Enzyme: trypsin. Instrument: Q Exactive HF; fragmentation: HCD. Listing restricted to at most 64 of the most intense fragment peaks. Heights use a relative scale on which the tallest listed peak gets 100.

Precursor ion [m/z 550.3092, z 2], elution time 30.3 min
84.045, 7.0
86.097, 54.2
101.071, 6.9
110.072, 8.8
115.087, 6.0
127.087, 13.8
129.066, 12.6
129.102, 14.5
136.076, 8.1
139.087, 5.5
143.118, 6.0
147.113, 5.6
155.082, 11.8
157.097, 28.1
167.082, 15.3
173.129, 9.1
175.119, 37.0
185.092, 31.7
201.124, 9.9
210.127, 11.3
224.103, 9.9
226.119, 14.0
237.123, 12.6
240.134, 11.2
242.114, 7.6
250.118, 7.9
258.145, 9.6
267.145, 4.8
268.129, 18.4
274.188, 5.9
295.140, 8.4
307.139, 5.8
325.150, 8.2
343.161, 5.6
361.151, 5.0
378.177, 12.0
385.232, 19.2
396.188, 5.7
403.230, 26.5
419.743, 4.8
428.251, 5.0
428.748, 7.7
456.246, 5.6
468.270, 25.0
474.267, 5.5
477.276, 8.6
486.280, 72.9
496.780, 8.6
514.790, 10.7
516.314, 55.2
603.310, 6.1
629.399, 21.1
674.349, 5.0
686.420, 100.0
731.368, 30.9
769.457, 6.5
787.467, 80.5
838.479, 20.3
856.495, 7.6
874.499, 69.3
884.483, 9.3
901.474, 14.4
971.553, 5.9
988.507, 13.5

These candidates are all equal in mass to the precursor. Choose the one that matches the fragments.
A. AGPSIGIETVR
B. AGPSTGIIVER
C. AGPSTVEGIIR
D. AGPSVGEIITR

B, sequence AGPSTGIIVER. Match counts for b and y ions: 9 for A, 12 for B, 9 for C and 8 for D.

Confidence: almost certain
Fragment ions:
686.420: y6
787.467: y7
486.280: y9^2+
874.499: y8
516.314: y4
86.097: imm L/I
175.119: y1
185.092: internal-PS
157.097: internal-PS-CO
403.230: y3
629.399: y5
385.232: y7-H2O^2+
167.082: internal-PS-H2O
226.119: b3
127.087: internal-GP-CO
129.066: b2
155.082: internal-GP
514.790: y10^2+
224.103: internal-GPS-H2O
477.276: y9-H2O^2+
295.140: b4-H2O
428.748: y8-H2O^2+
242.114: internal-GPS
856.495: y8-H2O
84.045: imm E-H2O
101.071: a2
769.457: y7-H2O
971.553: y9
396.188: b5-H2O
456.246: internal-PSTGI
343.161: internal-GPST